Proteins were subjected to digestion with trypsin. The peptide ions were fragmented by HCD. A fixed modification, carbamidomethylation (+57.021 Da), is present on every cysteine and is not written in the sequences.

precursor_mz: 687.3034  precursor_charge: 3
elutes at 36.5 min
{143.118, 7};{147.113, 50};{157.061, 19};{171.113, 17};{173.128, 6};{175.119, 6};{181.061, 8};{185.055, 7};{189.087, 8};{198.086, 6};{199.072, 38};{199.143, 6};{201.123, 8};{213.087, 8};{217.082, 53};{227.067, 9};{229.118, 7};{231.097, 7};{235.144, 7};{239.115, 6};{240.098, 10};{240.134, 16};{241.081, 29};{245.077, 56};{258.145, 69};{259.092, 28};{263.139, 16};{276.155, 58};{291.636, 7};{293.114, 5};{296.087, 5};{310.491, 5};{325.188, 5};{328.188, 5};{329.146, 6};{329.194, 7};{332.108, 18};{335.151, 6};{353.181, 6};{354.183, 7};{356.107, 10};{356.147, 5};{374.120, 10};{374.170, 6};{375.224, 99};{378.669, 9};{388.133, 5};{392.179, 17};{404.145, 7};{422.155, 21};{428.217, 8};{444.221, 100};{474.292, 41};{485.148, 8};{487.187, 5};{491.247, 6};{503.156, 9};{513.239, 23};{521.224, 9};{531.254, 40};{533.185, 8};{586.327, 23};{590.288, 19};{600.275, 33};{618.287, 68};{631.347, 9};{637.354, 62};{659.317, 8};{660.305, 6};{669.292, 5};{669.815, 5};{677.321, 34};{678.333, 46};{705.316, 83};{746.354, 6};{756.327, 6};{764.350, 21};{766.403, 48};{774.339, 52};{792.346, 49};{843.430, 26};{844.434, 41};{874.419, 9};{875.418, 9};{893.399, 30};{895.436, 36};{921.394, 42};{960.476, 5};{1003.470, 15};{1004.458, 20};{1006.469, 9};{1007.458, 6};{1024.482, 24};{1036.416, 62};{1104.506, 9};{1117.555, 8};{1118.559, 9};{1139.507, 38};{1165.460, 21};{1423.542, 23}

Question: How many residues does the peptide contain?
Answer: 18 amino acid residues.

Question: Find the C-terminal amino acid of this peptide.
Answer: Lysine (K).

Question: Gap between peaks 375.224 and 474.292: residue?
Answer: Between the peaks lies a gap of 99.068, matching valine (V), for which the residue mass is 99.068.

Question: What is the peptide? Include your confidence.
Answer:
* RTADSSSSEDEEEYVVEK [99%]

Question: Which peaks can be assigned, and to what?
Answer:
- y1, 147.113
- int(SE-28), 189.087
- int(SE-18), 199.072
- int(VV), 199.143
- int(VE-28), 201.123
- int(SE), 217.082
- int(ED-18), 227.067
- int(VE), 229.118
- int(EE-28), 231.097
- int(YV-28), 235.144
- int(EE-18), 241.081
- int(ED), 245.077
- y2-18, 258.145
- int(EE), 259.092
- int(YV), 263.139
- y2, 276.155
- int(EY), 293.114
- int(VVE), 328.188
- b3, 329.194
- int(SED), 332.108
- int(EDE-18), 356.107
- int(EDE), 374.120
- int(EYV-18), 374.170
- y3, 375.224
- int(EEE), 388.133
- int(EYV), 392.179
- int(EEY-18), 404.145
- int(EEY), 422.155
- b4, 444.221
- y4, 474.292
- int(EYVV), 491.247
- b5-18, 513.239
- int(EEYV), 521.224
- b5, 531.254
- a6, 590.288
- b6-18, 600.275
- b6, 618.287
- y5, 637.354
- y11-18^2+, 669.292
- a7, 677.321
- b7, 705.316
- y13-18^2+, 756.327
- a8, 764.350
- y6, 766.403
- b8-18, 774.339
- b8, 792.346
- a9, 893.399
- y7, 895.436
- b9, 921.394
- y8-18, 1006.469
- y8-17, 1007.458
- y8, 1024.482
- b10, 1036.416
- y9, 1139.507
- b11, 1165.460
- b13, 1423.542